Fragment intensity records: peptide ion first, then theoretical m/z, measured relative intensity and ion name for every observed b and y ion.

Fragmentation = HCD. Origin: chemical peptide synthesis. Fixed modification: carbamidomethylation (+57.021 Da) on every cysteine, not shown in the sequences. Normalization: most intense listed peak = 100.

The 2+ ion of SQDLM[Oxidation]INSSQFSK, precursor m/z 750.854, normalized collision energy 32
- (147.113, 12) y1
- (216.098, 60) b2
- (234.145, 23) y2
- (331.125, 100) b3
- (381.213, 29) y3
- (444.209, 18) b4
- (509.272, 13) y4
- (591.244, 15) b5
- (596.304, 23) y5
- (683.336, 34) y6
- (704.328, 6) b6
- (707.338, 2) y12^2+
- (797.379, 84) y7
- (910.463, 71) y8
- (1057.498, 44) y9
- (1170.582, 15) y10
- (1267.562, 2) b11
- (1285.609, 33) y11

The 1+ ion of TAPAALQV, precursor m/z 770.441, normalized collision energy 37
- (118.086, 6) y1
- (173.092, 43) b2
- (246.145, 71) y2
- (270.145, 64) b3
- (341.182, 100) b4
- (359.229, 19) y3
- (412.219, 90) b5
- (430.266, 2) y4
- (525.303, 22) b6
- (598.356, 34) y6

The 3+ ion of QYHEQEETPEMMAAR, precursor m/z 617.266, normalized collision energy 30
- (175.119, 14) y1
- (292.129, 2) b2
- (317.193, 11) y3
- (403.188, 89) y7^2+
- (408.170, 2) b6^2+
- (429.188, 6) b3
- (448.234, 22) y4
- (453.712, 7) y8^2+
- (472.691, 3) b7^2+
- (523.215, 5) b8^2+
- (558.231, 7) b4
- (579.274, 52) y5
- (646.784, 13) y11^2+
- (686.289, 12) b5
- (708.317, 37) y6
- (805.370, 100) y7
- (815.332, 11) b6
- (906.417, 11) y8
- (944.374, 16) b7
- (1045.422, 14) b8

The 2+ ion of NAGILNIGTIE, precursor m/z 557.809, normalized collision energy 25
- (148.060, 100) y1
- (186.087, 43) b2
- (243.109, 31) b3
- (261.145, 78) y2
- (356.193, 40) b4
- (362.192, 7) y3
- (419.214, 23) y4
- (469.277, 18) b5
- (532.298, 20) y5
- (583.320, 15) b6
- (646.341, 16) y6
- (696.404, 27) b7
- (753.425, 7) b8
- (759.425, 12) y7
- (854.473, 34) b9
- (929.530, 4) y9
- (967.557, 9) b10

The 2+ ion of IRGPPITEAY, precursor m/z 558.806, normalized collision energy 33
- (182.081, 97) y1
- (253.118, 42) y2
- (261.163, 22) b5^2+
- (270.192, 7) b2
- (317.705, 3) b6^2+
- (327.214, 2) b3
- (368.229, 13) b7^2+
- (382.161, 2) y3
- (432.751, 11) b8^2+
- (468.269, 4) b9^2+
- (483.209, 2) y4
- (521.319, 3) b5
- (634.404, 66) b6
- (735.451, 36) b7
- (864.494, 100) b8
- (935.531, 43) b9
- (1003.521, 1) y9

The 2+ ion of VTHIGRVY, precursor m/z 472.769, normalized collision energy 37
- (182.081, 48) y1
- (201.123, 7) b2
- (281.150, 4) y2
- (332.698, 4) b6^2+
- (338.182, 14) b3
- (372.711, 51) y6^2+
- (423.235, 8) y7^2+
- (437.251, 2) y3
- (494.272, 69) y4
- (607.356, 100) y5
- (744.415, 33) y6
- (845.463, 8) y7

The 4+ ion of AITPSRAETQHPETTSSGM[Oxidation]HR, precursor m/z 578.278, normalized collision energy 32
- (175.119, 5) y1
- (185.128, 27) b2
- (258.621, 1) y4^2+
- (286.176, 6) b3
- (302.137, 3) y5^2+
- (312.178, 2) y2
- (345.653, 1) y6^2+
- (373.501, 1) y10^3+
- (446.701, 1) y8^2+
- (459.213, 2) y3
- (516.235, 6) y4
- (559.748, 29) y10^2+
- (596.807, 2) b11^2+
- (603.267, 6) y5
- (628.278, 3) y11^2+
- (643.294, 2) y17^3+
- (675.645, 53) y18^3+
- (690.299, 6) y6
- (709.328, 100) y19^3+
- (747.022, 8) y20^3+
- (760.379, 1) b14^2+
- (791.346, 5) y7
- (892.394, 7) y8
- (897.935, 1) b17^2+
- (1021.437, 2) y9
- (1118.490, 10) y10

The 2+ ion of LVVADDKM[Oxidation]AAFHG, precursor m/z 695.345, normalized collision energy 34
- (213.098, 57) y2
- (213.160, 100) b2
- (312.228, 18) b3
- (360.167, 13) y3
- (383.265, 5) b4
- (389.189, 4) y7^2+
- (431.204, 9) y4
- (446.703, 5) y8^2+
- (498.292, 2) b5
- (502.241, 11) y5
- (504.216, 10) y9^2+
- (539.735, 17) y10^2+
- (589.269, 26) y11^2+
- (638.803, 8) y12^2+
- (649.276, 10) y6
- (741.414, 2) b7
- (777.371, 8) y7
- (892.398, 8) y8
- (1007.425, 16) y9
- (1078.462, 20) y10
- (1177.531, 20) y11

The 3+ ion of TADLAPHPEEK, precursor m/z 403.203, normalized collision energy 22
- (147.113, 3) y1
- (173.092, 46) b2
- (251.629, 2) y4^2+
- (276.155, 8) y2
- (288.119, 9) b3
- (320.158, 8) y5^2+
- (353.680, 1) b7^2+
- (368.685, 38) y6^2+
- (401.203, 1) b4
- (402.206, 1) b8^2+
- (404.203, 30) y7^2+
- (405.198, 3) y3
- (460.745, 19) y8^2+
- (466.727, 1) b9^2+
- (472.240, 1) b5
- (502.251, 23) y4
- (518.259, 100) y9^2+
- (531.249, 1) b10^2+
- (553.777, 33) y10^2+
- (569.293, 1) b6
- (639.310, 4) y5
- (706.352, 1) b7
- (736.362, 42) y6
- (807.400, 11) y7
- (920.484, 1) y8
- (932.447, 1) b9
- (1035.510, 1) y9

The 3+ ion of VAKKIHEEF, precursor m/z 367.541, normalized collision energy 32
- (166.086, 100) y1
- (171.113, 20) b2
- (339.227, 7) b6^2+
- (403.748, 10) b7^2+
- (465.756, 9) y7^2+
- (468.269, 7) b8^2+
- (501.274, 9) y8^2+
- (561.230, 27) y4
- (674.314, 5) y5
- (802.409, 20) y6

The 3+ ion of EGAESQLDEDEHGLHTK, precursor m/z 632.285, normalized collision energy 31
- (147.113, 15) y1
- (187.071, 16) b2
- (248.160, 22) y2
- (258.108, 11) b3
- (385.219, 14) y3
- (468.730, 5) y8^2+
- (533.252, 18) y9^2+
- (555.325, 14) y5
- (590.765, 68) y10^2+
- (647.307, 100) y11^2+
- (692.384, 11) y6
- (711.336, 21) y12^2+
- (754.852, 92) y13^2+
- (819.374, 32) y14^2+
- (821.426, 8) y7
- (854.892, 10) y15^2+
- (883.403, 8) y16^2+
- (936.453, 9) y8
- (1065.496, 7) y9
- (1180.523, 11) y10
- (1293.607, 6) y11